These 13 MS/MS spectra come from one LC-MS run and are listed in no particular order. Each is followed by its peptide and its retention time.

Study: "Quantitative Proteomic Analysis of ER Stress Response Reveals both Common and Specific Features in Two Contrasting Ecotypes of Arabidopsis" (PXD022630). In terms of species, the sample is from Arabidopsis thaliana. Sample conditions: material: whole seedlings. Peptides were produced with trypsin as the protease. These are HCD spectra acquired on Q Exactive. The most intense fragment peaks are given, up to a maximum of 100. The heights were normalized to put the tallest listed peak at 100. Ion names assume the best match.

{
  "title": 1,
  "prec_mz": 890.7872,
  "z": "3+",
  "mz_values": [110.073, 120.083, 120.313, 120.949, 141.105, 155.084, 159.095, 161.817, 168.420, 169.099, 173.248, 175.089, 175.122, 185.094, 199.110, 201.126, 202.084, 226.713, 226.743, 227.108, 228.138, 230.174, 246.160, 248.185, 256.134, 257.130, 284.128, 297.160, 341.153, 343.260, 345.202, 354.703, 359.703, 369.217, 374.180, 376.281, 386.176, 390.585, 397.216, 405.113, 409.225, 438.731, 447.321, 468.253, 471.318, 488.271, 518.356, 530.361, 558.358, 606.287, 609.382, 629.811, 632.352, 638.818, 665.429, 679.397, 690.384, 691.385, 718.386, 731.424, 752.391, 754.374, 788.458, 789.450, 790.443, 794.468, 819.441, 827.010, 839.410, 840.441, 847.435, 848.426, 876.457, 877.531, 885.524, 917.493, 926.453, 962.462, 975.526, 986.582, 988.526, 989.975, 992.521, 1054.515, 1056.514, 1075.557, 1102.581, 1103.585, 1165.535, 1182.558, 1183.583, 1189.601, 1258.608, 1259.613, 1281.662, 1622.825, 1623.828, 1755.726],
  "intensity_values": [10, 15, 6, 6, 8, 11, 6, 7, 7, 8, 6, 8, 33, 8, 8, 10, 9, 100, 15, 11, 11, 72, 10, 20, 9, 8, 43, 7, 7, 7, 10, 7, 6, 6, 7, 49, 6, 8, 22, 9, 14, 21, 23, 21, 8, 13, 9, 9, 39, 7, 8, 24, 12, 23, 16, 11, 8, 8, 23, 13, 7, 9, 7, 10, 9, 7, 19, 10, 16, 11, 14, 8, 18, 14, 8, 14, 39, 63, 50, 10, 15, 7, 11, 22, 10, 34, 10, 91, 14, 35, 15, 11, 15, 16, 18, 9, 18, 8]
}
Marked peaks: y(1) +R = 175.12, y(2) +A = 246.16, y(3) +Y = 409.23, y(6) +NTQ = 752.39, y(7) +S = 839.41, y(8) +S = 926.45, y(9) +Q = 1054.52, y(10) +Q = 1182.56, y(11) +V = 1281.66, b(3) +[+229.1629]-QSL = 558.36, b(4) +C[+57.0215] = 718.39, b(5) +E = 847.44, b(6) +D = 962.46, b(7) +L = 1075.56, b(8) +N = 1189.60, y(10)-NH3 = 1165.54, b(9)-H2O = 1258.61, b(9)-NH3 = 1259.61, a(3) = 530.36, a(4) = 690.38, a(5) = 819.44, internal C[+57.0215]ED = 405.11, intact tag = 230.17, b(5) iso1 = 848.43
Best hit: [+229.1629]-QSLC[+57.0215]EDLNSLVQQSSNTQYAR - 99%
RT: 33.7 min

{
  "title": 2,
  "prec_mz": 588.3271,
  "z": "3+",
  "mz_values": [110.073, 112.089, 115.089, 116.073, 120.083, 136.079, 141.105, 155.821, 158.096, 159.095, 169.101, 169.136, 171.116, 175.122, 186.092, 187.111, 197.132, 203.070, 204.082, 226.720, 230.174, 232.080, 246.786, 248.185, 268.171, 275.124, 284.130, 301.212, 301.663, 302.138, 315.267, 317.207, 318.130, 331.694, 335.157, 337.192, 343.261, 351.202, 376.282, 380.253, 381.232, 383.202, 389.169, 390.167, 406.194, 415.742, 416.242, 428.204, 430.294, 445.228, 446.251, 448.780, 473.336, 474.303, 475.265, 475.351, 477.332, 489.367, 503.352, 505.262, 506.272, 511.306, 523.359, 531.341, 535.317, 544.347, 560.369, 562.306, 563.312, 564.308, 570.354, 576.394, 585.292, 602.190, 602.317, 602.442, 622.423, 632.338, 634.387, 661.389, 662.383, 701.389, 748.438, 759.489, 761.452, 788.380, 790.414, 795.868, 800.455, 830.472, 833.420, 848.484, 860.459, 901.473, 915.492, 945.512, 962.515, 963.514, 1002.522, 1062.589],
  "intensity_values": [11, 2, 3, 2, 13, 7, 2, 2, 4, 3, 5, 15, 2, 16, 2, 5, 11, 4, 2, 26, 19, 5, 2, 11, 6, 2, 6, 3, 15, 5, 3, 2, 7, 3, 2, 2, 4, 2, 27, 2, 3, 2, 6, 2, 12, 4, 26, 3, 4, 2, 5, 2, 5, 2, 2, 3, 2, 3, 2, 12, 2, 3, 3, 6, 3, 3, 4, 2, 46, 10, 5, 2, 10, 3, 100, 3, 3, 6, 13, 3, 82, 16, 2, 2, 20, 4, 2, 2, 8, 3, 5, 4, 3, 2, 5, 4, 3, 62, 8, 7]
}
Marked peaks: y(1) +R = 175.12, y(2) +C[+57.0215] = 335.16, y(3) +A = 406.19, y(4) +V = 505.26, y(5) +P = 602.32, y(5)^2 = 301.66, y(6) +V = 701.39, y(6)^2 = 351.20, y(7) +V = 800.46, y(8) +D = 915.49, y(9) +S = 1002.52, b(1) +[+229.1629]-A = 301.21, b(2) +D = 416.24, b(3) +F = 563.31, b(4) +V = 662.38, b(5) +V = 761.45, b(6) +S = 848.48, b(7) +D = 963.51, b(8) +V = 1062.59, y(1)-NH3 = 158.10, y(2)-NH3 = 318.13, y(3)-NH3 = 389.17, y(5)-NH3 = 585.29, b(6)-H2O = 830.47, b(7)-H2O = 945.51, a(3) = 535.32, a(4) = 634.39, internal VS-H2O = 169.10, internal VP-CO = 169.14, internal VA = 171.12, internal VS = 187.11, internal VP = 197.13, internal SD = 203.07, internal AC[+57.0215]-CO = 204.08, internal AC[+57.0215] = 232.08, internal PVA = 268.17, internal VSD-H2O = 284.13, internal VSD = 302.14, internal PVAC[+57.0215] = 428.20, imm. R-NH3 = 112.09, imm. F = 120.08, intact tag = 230.17, y(3)-NH3 iso1 = 390.17, y(4) iso1 = 506.27, b(3) iso1 = 564.31
Best hit: [+229.1629]-ADFVVSDVVPVAC[+57.0215]R - 99%
RT: 34.8 min

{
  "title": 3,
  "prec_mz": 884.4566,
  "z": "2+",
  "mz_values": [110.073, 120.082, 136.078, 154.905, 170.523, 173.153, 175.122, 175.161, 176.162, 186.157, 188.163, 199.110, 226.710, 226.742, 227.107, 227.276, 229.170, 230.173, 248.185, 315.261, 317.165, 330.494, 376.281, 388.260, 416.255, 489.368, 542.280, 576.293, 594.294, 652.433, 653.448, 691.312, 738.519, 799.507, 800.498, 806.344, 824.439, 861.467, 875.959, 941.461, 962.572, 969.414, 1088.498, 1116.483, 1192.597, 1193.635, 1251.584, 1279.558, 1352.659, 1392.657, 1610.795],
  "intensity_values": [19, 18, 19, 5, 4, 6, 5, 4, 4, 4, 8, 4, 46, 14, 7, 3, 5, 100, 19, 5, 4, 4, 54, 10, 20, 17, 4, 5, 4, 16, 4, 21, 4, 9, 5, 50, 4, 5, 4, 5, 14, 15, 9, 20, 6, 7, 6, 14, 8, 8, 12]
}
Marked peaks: y(1) +K[+229.1629] = 376.28, y(2) +I = 489.37, y(3) +Y = 652.43, y(4) +F = 799.51, y(5) +Y = 962.57, y(8) +C[+57.0215]DD = 1352.66, b(1) +[+229.1629]-W = 416.26, b(2) +C[+57.0215] = 576.29, b(3) +D = 691.31, b(4) +D = 806.34, b(5) +Y = 969.41, b(6) +F = 1116.48, b(7) +Y = 1279.56, a(1) = 388.26, a(6) = 1088.50, imm. F = 120.08, imm. Y = 136.08, intact tag = 230.17, y(4) iso1 = 800.50
Best hit: [+229.1629]-WC[+57.0215]DDYFYIK[+229.1629] - 99%
RT: 37.9 min

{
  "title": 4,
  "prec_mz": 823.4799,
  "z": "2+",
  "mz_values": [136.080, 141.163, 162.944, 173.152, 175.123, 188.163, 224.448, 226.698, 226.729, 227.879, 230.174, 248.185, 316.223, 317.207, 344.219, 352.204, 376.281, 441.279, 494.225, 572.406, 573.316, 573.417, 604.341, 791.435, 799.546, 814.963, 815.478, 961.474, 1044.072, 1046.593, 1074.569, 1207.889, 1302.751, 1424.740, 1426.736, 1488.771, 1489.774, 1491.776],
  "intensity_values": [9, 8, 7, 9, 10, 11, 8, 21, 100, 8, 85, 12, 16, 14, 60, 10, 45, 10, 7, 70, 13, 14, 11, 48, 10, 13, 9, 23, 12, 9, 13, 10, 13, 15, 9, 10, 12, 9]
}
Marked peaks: y(1) +K[+229.1629] = 376.28, y(3) +PV = 572.41, y(5) +NL = 799.55, y(9) = 1302.75, b(1) +[+229.1629]-N = 344.22, b(2) +P = 441.28, b(3) +Y = 604.34, b(6) +NEN = 961.47, b(7) +L = 1074.57, a(1) = 316.22, prec-NH3^2 = 814.96, imm. Y = 136.08, intact tag = 230.17, y(3) iso1 = 573.42, prec-NH3^2 iso1 = 815.48
Best hit: [+229.1629]-NPYNENLPVK[+229.1629] - 99%
RT: 20.4 min

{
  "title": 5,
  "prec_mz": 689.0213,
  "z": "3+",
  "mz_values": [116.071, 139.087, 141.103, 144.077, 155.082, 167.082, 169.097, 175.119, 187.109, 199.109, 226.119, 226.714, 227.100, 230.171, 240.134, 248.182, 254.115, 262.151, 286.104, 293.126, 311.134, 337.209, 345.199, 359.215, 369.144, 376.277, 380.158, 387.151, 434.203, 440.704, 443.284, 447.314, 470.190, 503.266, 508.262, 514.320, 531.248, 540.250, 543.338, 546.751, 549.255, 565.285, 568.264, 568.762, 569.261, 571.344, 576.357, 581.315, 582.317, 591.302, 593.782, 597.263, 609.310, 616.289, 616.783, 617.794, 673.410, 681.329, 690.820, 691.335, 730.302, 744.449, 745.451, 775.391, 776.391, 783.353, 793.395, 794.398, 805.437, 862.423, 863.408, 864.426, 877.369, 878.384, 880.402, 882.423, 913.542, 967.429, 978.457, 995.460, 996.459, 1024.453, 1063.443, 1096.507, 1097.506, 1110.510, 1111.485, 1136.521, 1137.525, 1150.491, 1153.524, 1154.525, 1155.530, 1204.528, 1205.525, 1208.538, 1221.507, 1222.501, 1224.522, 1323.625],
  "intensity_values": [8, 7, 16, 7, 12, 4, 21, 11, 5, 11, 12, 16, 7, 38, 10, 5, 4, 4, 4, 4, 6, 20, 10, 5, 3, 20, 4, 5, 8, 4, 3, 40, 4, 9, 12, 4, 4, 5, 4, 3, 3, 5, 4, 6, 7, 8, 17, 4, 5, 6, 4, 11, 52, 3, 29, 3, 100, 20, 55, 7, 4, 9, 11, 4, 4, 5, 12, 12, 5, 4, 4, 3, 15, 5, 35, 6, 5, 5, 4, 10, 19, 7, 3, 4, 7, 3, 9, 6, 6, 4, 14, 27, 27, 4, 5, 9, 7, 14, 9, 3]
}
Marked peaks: y(1) +K[+229.1629] = 376.28, y(2) +A = 447.31, y(3) +E = 576.36, y(4) +P = 673.41, y(4)^2 = 337.21, y(5) +A = 744.45, b(1) +[+229.1629]-D = 345.20, b(2) +Y = 508.26, b(3) +T = 609.31, b(5) +PS = 793.40, b(7) +SD = 995.46, b(8) +T = 1096.51, b(9) +G = 1153.52, b(3)-H2O = 591.30, b(5)-H2O = 775.39, b(6)-H2O = 862.42, a(3) = 581.32, internal GPA = 226.12, internal PAA = 240.13, internal PSSD = 387.15, intact tag = 230.17
Best hit: [+229.1629]-DYTPSSDTGPAAPEAK[+229.1629] - 90%
RT: 13.7 min

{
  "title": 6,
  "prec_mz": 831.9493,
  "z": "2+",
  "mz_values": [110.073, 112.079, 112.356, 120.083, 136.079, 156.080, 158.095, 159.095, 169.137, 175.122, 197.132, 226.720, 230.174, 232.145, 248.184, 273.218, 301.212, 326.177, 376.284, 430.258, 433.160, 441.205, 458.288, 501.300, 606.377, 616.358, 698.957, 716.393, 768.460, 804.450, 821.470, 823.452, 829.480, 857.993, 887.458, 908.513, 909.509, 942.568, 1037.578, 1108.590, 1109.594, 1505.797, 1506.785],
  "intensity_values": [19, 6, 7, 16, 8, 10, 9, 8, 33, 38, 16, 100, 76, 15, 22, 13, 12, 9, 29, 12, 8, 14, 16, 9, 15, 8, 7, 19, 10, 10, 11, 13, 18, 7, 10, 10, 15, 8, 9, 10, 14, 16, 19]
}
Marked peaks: y(1) +R = 175.12, b(1) +[+229.1629]-A = 301.21, b(2) +E = 430.26, b(3) +A = 501.30, b(5) +SQ = 716.39, b(6) +I = 829.48, b(7) +I = 942.57, y(1)-NH3 = 158.10, y(3)-NH3 = 433.16, a(1) = 273.22, prec-NH3^2 = 823.45, intact tag = 230.17
Best hit: [+229.1629]-AEASQIISALC[+57.0215]DR - 99%
RT: 32.3 min

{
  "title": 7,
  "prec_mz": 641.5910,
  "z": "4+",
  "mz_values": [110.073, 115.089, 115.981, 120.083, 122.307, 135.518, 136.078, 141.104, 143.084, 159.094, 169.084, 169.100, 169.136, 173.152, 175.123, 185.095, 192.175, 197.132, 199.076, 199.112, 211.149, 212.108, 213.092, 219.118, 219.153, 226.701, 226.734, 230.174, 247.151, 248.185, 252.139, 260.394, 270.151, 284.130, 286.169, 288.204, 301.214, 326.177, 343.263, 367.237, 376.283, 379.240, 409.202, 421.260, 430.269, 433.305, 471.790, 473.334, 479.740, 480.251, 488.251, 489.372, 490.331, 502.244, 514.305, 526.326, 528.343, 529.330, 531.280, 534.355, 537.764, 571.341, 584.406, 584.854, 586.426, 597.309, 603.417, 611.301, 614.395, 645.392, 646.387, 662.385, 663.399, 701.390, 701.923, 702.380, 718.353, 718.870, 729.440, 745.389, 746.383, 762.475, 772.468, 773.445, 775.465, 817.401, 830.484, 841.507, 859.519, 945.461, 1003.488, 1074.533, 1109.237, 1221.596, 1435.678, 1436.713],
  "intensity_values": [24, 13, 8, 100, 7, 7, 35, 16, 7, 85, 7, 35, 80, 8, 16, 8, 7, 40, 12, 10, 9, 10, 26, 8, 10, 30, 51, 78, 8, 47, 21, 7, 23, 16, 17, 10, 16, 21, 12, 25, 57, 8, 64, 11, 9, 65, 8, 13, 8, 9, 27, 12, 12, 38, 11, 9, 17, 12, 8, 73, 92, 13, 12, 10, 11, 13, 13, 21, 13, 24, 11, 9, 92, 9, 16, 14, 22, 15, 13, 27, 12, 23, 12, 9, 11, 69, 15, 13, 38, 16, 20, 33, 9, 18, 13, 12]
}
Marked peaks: y(1) +K[+229.1629] = 376.28, y(2) +G = 433.31, y(3) +T = 534.36, y(4) +E = 663.40, y(5) +V = 762.48, y(6) +P = 859.52, y(6)^2 = 430.27, b(1) +[+229.1629]-H = 367.24, b(2) +F = 514.31, b(3) +G = 571.34, b(3)^2 = 286.17, b(4) +M = 702.38, b(5) +D = 817.40, b(5)^2 = 409.20, b(6) +W = 1003.49, b(6)^2 = 502.24, b(7) +A = 1074.53, b(7)^2 = 537.76, b(8) +F = 1221.60, b(8)^2 = 611.30, b(10) +VD = 1435.68, b(10)^2 = 718.35, y(4)-H2O = 645.39, y(4)-NH3 = 646.39, y(6)-H2O = 841.51, y(6)-H2O^2 = 421.26, y(7)-H2O^2 = 471.79, internal PA-CO = 141.10, internal PA = 169.10, internal PV-CO = 169.14, internal DP-CO = 185.10, internal PV = 197.13, internal TP = 199.11, internal DP = 213.09, internal AF = 219.12, internal FV-CO = 219.15, internal FV = 247.15, internal PAT-H2O = 252.14, internal PAT = 270.15, internal DPA = 284.13, internal PVE = 326.18, imm. H = 110.07, imm. F = 120.08, imm. W = 159.09, intact tag = 230.17
Best hit: [+229.1629]-HFGMDWAFVDPATPVETGK[+229.1629] - 99%
RT: 39.2 min

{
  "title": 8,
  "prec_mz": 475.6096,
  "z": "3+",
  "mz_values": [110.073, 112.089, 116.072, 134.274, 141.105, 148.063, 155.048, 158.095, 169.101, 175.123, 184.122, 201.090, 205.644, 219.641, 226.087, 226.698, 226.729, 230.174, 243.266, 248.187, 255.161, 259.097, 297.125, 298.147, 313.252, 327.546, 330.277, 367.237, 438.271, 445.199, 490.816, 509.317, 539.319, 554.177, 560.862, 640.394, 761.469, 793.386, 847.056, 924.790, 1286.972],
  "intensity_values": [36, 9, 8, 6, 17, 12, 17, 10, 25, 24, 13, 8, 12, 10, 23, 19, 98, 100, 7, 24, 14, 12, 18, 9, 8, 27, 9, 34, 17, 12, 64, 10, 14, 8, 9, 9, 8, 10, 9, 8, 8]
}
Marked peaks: y(1) +E = 148.06, y(4) +PAE = 445.20, b(1) +[+229.1629]-H = 367.24, b(1)^2 = 184.12, b(2) +A = 438.27, b(2)^2 = 219.64, b(3) +A = 509.32, b(3)^2 = 255.16, b(5)^2 +NK[+229.1629] = 490.82, y(2)-H2O = 259.10, internal PAE = 298.15, imm. H = 110.07, intact tag = 230.17
Best hit: [+229.1629]-HAANK[+229.1629]PAEE - 99%
RT: 4.9 min

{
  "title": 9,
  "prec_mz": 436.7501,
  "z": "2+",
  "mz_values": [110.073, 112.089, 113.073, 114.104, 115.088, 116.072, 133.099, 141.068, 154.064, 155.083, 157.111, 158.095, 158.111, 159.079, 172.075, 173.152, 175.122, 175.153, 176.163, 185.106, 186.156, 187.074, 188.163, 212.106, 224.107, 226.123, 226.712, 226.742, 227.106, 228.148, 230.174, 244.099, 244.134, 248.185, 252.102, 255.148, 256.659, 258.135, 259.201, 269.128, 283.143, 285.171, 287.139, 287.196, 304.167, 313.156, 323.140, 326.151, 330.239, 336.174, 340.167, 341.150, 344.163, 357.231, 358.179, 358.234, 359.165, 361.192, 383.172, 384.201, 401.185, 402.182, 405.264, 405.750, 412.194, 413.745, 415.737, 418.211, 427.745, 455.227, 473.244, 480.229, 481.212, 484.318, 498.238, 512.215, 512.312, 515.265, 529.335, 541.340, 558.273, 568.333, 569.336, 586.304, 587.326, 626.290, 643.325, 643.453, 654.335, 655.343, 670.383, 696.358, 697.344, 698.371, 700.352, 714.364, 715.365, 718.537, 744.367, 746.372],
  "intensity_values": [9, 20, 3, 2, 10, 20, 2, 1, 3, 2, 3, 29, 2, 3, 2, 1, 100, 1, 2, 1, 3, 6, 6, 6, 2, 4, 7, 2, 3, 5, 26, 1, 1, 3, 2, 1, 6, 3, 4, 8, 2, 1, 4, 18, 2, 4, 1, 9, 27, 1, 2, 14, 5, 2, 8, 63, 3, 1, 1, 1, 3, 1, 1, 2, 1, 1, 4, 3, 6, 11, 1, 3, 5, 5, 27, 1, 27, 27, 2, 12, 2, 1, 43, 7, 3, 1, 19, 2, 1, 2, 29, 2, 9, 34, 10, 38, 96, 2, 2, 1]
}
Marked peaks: y(1) +R = 175.12, y(2) +E = 304.17, y(3) +G = 361.19, y(4) +G = 418.21, y(5) +P = 515.27, y(5)^2 = 258.14, y(6) +A = 586.30, b(1) +[+229.1629]-G = 287.20, b(2) +A = 358.23, b(4) +PG = 512.31, b(5) +G = 569.34, b(6) +E = 698.37, y(1)-H2O = 157.11, y(1)-NH3 = 158.10, y(2)-NH3 = 287.14, y(3)-NH3 = 344.16, y(4)-NH3 = 401.19, y(5)-NH3 = 498.24, a(1) = 259.20, a(2) = 330.24, a(4) = 484.32, a(5) = 541.34, a(6) = 670.38, prec-H2O^2 = 427.75, internal PG = 155.08, internal GE-CO = 159.08, internal GE = 187.07, internal PGG = 212.11, internal APG = 226.12, internal GGE = 244.10, internal APGG = 283.14, internal PGGE = 341.15, imm. R-NH3 = 112.09, intact tag = 230.17, y(4)-NH3 iso1 = 402.18
Best hit: [+229.1629]-GAPGGER - 99%
RT: 4.4 min

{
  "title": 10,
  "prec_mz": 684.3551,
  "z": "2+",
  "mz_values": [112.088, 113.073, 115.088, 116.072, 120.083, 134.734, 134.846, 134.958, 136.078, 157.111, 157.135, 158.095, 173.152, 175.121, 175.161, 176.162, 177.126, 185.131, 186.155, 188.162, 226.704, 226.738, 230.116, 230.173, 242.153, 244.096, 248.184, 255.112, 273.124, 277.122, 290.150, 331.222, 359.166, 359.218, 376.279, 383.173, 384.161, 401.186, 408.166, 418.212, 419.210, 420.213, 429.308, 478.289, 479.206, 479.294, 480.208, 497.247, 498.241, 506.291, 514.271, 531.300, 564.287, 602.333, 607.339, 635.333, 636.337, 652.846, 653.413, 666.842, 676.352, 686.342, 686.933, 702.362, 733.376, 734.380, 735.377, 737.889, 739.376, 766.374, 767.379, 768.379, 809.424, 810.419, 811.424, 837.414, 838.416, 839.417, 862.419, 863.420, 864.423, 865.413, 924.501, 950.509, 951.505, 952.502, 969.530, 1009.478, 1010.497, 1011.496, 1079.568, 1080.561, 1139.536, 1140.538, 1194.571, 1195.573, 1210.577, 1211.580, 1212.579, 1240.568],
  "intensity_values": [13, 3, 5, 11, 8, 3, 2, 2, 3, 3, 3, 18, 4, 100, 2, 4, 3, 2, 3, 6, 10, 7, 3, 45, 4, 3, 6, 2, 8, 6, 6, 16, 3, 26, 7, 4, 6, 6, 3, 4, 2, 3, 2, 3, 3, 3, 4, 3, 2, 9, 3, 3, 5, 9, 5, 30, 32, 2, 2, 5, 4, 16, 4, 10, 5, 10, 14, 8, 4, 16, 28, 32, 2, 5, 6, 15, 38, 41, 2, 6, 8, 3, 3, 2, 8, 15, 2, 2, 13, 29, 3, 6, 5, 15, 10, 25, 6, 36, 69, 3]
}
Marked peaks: y(1) +R = 175.12, y(2) +D = 290.15, y(3) +Q = 418.21, y(4) +L = 531.30, y(5) +A = 602.33, y(6) +M = 733.38, y(7) +E = 862.42, b(1) +[+229.1629]-E = 359.22, b(2) +F = 506.29, b(3) +E = 635.33, b(4) +M = 766.37, b(5) +A = 837.41, b(6) +L = 950.51, y(1)-H2O = 157.11, y(1)-NH3 = 158.10, y(2)-NH3 = 273.12, y(3)-NH3 = 401.19, y(4)-NH3 = 514.27, a(1) = 331.22, a(2) = 478.29, a(3) = 607.34, a(5) = 809.42, internal FEM = 408.17, internal FEMA = 479.21, imm. R-NH3 = 112.09, imm. F = 120.08, intact tag = 230.17, y(3) iso1 = 419.21
Best hit: [+229.1629]-EFEMALQDR - 99%
RT: 23.3 min

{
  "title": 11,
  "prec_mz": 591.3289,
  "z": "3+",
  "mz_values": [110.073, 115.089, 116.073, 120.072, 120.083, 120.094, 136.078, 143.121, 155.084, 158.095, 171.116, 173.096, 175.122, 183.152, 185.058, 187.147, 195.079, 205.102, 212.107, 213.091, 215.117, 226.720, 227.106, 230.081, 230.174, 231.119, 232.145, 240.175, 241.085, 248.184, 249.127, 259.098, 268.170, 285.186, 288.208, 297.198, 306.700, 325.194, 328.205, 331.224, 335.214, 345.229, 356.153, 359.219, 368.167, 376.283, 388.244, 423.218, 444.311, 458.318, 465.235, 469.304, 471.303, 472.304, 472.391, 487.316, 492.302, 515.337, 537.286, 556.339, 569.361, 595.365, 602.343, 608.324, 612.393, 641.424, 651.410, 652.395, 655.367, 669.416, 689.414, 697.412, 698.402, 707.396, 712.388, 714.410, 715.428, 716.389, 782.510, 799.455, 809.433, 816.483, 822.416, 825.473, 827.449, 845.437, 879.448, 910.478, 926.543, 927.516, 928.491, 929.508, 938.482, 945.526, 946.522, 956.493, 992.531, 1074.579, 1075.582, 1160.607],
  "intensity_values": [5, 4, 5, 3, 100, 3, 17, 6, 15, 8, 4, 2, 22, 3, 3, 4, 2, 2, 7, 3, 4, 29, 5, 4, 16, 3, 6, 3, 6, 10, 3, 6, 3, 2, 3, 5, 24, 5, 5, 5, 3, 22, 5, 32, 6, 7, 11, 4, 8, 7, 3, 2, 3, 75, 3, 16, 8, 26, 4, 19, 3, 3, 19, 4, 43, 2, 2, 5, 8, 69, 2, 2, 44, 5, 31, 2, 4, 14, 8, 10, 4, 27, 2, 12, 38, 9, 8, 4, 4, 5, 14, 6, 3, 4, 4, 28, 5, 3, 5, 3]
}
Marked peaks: y(1) +R = 175.12, y(2) +I = 288.21, y(3) +G = 345.23, y(4) +I = 458.32, y(5) +G = 515.34, y(6) +P = 612.39, y(6)^2 = 306.70, y(7) +G = 669.42, y(7)^2 = 335.21, y(8) +F = 816.48, y(9) +E = 945.53, y(10) +E = 1074.58, b(1) +[+229.1629]-E = 359.22, b(2) +L = 472.30, b(3) +P = 569.36, b(4) +E = 698.40, b(5) +E = 827.45, b(6) +E = 956.49, y(1)-NH3 = 158.10, y(3)-NH3 = 328.21, y(6)-NH3 = 595.37, y(7)-NH3 = 652.40, y(8)-NH3 = 799.46, y(9)-H2O = 927.52, y(9)-NH3 = 928.49, b(5)-H2O = 809.43, b(6)-H2O = 938.48, a(1) = 331.22, a(2) = 444.31, internal GI-CO = 143.12, internal GP = 155.08, internal GI = 171.12, internal FG = 205.10, internal GPG = 212.11, internal PE = 227.11, internal EE-H2O = 241.09, internal EE = 259.10, internal PGI = 268.17, internal GPGI = 325.19, internal PEE = 356.15, imm. F = 120.08, intact tag = 230.17, y(9)-NH3 iso1 = 929.51, y(9) iso1 = 946.52
Best hit: [+229.1629]-ELPEEEFGPGIGIR - 99%
RT: 32.7 min

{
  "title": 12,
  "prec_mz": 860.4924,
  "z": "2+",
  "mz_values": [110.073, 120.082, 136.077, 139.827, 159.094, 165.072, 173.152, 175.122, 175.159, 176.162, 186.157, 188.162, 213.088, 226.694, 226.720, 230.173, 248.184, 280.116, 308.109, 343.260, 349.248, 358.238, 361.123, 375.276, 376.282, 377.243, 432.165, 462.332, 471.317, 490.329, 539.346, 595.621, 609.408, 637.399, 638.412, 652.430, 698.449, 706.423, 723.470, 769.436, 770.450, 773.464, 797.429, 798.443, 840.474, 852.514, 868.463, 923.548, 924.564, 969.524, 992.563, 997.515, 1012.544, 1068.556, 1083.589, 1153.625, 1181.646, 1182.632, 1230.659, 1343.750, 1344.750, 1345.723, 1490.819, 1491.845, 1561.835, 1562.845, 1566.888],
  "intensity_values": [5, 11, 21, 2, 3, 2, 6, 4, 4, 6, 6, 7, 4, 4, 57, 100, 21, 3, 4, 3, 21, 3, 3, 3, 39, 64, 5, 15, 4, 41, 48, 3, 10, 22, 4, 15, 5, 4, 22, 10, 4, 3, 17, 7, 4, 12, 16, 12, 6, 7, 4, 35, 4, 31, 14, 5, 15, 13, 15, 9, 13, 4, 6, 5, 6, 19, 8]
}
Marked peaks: y(1) +K[+229.1629] = 376.28, y(2) +Y = 539.35, y(3) +I = 652.43, y(4) +A = 723.47, y(5) +E = 852.51, y(6) +A = 923.55, y(7) +C[+57.0215] = 1083.59, y(8) +F = 1230.66, y(9) +L = 1343.75, b(1) +[+229.1629]-F = 377.24, b(2) +L = 490.33, b(3) +F = 637.40, b(4) +C[+57.0215] = 797.43, b(5) +A = 868.46, b(6) +E = 997.52, b(7) +A = 1068.56, b(8) +I = 1181.65, a(1) = 349.25, a(2) = 462.33, a(3) = 609.41, a(4) = 769.44, a(5) = 840.47, a(6) = 969.52, internal FC[+57.0215]-CO = 280.12, internal FC[+57.0215] = 308.11, internal C[+57.0215]AE = 361.12, internal C[+57.0215]AEA = 432.17, imm. F = 120.08, imm. Y = 136.08, intact tag = 230.17, b(3) iso1 = 638.41, a(4) iso1 = 770.45, b(4) iso1 = 798.44, y(6) iso1 = 924.56, b(8) iso1 = 1182.63, y(9) iso1 = 1344.75
Best hit: [+229.1629]-FLFC[+57.0215]AEAIYK[+229.1629] - 99%
RT: 43.0 min

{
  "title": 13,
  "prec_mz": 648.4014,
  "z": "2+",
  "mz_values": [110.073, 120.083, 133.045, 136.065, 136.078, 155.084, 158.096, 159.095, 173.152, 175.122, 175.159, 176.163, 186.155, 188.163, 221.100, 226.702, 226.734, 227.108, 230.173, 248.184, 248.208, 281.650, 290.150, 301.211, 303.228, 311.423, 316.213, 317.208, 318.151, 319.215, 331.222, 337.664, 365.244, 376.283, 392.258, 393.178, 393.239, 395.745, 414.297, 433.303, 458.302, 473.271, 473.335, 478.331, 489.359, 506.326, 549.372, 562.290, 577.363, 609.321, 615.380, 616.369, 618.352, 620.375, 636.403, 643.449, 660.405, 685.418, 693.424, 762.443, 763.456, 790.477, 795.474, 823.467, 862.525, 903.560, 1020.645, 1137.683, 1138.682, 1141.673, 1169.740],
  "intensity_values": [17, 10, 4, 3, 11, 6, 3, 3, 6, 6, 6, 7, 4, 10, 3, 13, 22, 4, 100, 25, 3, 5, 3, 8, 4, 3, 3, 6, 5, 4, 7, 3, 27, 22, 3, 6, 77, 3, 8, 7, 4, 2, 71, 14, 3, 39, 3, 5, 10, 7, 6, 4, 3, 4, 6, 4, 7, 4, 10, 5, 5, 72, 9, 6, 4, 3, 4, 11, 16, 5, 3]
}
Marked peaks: y(1) +K[+229.1629] = 376.28, y(2) +P = 473.34, y(3) +Y = 636.40, y(4) +G = 693.42, y(5) +P = 790.48, y(5)^2 = 395.75, y(6) +I = 903.56, b(1) +[+229.1629]-Y = 393.24, b(2) +I = 506.33, b(4) +PG = 660.41, b(5) +Y = 823.47, a(1) = 365.24, a(2) = 478.33, a(5) = 795.47, internal PG = 155.08, internal GY = 221.10, internal PGY = 318.15, imm. Y = 136.08, intact tag = 230.17
Best hit: [+229.1629]-YIPGYPK[+229.1629] - 99%
RT: 23.7 min